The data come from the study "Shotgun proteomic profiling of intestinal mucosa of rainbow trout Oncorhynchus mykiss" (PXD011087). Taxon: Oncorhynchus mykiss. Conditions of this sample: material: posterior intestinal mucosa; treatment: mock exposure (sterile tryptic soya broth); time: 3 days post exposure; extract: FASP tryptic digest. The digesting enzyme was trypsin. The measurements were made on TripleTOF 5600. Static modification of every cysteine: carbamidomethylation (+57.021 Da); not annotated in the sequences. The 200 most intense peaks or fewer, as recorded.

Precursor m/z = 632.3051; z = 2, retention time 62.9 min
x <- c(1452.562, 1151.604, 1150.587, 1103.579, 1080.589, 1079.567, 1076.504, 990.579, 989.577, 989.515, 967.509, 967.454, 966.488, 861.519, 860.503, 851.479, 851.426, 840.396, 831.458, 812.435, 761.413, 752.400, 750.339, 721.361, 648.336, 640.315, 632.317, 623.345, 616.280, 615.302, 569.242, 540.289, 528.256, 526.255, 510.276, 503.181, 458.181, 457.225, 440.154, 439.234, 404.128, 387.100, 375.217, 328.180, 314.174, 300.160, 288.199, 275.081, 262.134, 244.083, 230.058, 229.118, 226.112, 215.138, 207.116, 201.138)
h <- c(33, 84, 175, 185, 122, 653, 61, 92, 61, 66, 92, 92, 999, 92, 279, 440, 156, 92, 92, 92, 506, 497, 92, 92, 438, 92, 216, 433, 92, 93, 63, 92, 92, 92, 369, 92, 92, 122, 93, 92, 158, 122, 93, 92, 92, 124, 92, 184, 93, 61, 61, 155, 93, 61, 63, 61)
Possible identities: {"CNEVISWLDK": "high"}
Modified residues: only the fixed ones
Calculated monoisotopic mass: 1262.5965 Da
Mass error: -0.7 ppm
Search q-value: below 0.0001
Precursor neutral mass: 1262.596 Da
Residues the ladder does not order: S6-W7, L8-K10
Annotation: 761.413 y6, 648.336 y5, 860.503 y7, 1103.579 y9, 275.081 b2, 404.128 b3, 387.100 b3-17, 375.217 y3, 616.280 b5, 989.515 y8